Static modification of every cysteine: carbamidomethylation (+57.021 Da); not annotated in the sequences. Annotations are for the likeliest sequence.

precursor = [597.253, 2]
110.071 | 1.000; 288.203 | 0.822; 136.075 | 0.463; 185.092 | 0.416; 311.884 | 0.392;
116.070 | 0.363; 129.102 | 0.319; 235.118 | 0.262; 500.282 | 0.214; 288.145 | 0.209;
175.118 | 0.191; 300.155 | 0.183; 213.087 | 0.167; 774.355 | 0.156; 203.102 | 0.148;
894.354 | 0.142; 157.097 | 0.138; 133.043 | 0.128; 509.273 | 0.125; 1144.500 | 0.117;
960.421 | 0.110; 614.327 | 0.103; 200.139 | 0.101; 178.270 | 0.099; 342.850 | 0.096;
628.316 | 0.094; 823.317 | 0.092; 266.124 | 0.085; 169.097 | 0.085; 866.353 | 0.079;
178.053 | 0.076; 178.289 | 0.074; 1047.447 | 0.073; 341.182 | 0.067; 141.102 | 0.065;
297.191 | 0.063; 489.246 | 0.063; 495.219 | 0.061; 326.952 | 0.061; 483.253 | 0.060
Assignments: 110.071 immonium H, 185.092 y2-18, 116.070 y1, 300.155 y3, 203.102 y2, 894.354 b8, 133.043 immonium C(cam), 823.317 b7, 266.124 b2, 866.353 a8
Plausible peptides: {"HQGPCDQAPSP": "99%"}
Mods: only the fixed ones
Molecular formula: C48H72N16O18S
Calculated mass: 1192.4931 Da
Intensity explained: 35%
Cleavages seen: 5 of 10
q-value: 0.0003
From protein: Agrin (AGRN, O00468)
Organism: Homo sapiens
Observed mass: 1192.491 Da
Termini: one end was not made by the enzyme

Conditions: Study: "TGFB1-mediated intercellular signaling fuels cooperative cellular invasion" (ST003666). The biological material was derived from Homo sapiens. Sample conditions: material: conditioned medium; strain: follower subpopulation. Protein digestion was performed with trypsin. Recorded with HCD fragmentation (instrument: Thermo Orbitrap Fusion Lumos Tribrid).